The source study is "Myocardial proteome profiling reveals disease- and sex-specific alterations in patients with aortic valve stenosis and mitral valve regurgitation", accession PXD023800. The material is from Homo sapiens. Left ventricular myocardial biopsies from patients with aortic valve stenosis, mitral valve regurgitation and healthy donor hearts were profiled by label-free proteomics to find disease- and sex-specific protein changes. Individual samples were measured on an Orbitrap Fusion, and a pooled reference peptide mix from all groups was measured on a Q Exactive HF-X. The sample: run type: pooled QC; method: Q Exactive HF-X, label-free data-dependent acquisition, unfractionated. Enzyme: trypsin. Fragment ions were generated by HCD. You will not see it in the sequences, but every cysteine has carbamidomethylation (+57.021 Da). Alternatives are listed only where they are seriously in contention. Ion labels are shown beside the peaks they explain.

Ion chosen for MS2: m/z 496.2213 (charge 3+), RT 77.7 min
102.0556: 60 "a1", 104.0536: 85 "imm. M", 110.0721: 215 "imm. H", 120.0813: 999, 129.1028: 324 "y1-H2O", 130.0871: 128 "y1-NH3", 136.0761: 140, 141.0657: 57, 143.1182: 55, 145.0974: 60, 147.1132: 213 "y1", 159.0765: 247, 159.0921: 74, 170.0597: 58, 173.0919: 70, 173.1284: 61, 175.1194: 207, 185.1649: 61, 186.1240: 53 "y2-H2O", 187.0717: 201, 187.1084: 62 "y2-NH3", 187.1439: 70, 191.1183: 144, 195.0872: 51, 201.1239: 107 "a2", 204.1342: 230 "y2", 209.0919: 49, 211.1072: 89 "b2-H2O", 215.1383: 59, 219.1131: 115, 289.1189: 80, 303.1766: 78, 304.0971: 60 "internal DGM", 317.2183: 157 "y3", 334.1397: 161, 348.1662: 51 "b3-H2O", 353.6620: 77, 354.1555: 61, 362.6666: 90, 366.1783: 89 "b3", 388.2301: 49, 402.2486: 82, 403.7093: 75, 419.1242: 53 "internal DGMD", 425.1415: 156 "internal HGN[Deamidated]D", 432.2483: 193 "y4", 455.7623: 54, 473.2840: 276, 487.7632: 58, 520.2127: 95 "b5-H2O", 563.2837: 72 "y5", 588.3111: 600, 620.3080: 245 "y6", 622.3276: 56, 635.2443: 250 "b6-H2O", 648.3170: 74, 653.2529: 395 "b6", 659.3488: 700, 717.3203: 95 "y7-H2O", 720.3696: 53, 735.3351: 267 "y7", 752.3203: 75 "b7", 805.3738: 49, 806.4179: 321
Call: EVHGN[Deamidated]DVDGMDLGK (fairly high, 95%)
Modified residues: deamidation on N5
Explained intensity: 40%
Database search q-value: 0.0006
Species: Homo sapiens
Order taken from the database: E1-H3, G4-D6